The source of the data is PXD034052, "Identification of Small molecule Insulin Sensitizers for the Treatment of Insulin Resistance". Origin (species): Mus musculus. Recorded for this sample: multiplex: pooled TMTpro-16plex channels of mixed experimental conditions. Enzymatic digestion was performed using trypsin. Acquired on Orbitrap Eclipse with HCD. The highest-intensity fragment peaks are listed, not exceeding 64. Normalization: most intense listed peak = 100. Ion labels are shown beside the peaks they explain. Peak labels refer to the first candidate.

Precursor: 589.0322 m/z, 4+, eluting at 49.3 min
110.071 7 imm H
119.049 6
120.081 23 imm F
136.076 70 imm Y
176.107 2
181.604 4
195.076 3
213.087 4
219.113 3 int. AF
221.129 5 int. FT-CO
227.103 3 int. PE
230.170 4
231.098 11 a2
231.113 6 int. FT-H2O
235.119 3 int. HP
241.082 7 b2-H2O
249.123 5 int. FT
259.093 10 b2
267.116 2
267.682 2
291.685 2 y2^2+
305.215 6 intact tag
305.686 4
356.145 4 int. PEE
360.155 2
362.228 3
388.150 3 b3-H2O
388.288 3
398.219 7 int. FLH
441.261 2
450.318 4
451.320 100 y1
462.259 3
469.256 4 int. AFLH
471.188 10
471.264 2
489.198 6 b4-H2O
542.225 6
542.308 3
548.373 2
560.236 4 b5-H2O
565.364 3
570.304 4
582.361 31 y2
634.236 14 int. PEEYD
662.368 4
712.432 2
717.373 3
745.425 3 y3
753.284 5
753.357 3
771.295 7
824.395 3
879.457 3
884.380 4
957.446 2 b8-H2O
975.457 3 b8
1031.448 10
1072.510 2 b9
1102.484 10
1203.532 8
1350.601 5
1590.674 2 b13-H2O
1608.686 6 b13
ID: EEFTAFLHPEEYDYMK[+304.2071] 90%
Calculated monoisotopic mass: 2352.0945 Da
Error: +2.2 ppm
Intensity explained: 71%
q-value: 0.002
Species: Mus musculus
Measured neutral mass: 2352.100 Da